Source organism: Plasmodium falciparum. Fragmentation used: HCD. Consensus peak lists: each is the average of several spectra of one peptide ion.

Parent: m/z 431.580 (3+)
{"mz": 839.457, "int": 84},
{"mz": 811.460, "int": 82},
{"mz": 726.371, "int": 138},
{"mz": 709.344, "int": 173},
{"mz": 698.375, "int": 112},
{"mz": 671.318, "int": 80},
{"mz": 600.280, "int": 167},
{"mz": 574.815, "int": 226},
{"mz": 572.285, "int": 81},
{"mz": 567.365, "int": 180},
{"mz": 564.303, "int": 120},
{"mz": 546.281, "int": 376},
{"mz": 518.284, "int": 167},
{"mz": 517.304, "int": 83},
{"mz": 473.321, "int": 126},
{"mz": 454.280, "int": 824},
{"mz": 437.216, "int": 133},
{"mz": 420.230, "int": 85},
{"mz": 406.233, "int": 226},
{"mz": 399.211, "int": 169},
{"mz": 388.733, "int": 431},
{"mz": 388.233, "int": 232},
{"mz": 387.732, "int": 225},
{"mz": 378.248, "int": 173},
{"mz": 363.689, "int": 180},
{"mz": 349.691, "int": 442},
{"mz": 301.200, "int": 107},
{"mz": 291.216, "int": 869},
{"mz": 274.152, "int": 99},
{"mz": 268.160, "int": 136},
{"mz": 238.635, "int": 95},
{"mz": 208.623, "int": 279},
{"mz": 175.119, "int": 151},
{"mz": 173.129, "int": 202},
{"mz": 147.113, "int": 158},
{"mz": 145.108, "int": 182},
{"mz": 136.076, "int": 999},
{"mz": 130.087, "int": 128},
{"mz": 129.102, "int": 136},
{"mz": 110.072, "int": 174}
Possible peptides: {"[+144.1021]-DRFYLYK[+144.1021]": "very strong"}
Mods: an iTRAQ 4-plex tag on the N-terminus and an iTRAQ 4-plex tag on K7
Formula: C57[13C]6H93N13[15N]2O14
Matched intensity: 53%
Cleavages seen: 5 of 6
Order taken from the database: F3-Y4
Peak identities: 136.076 [imm Y], 145.108 [tag ion], 208.623 [b2^2], 291.216 [y1], 363.689 [b4^2], 399.211 [b2-17], 420.230 [b5^2], 454.280 [y2], 517.304 [y6^2], 546.281 [b3-17], 567.365 [y3], 698.375 [a4], 709.344 [b4-17], 726.371 [b4], 811.460 [a5], 839.457 [b5]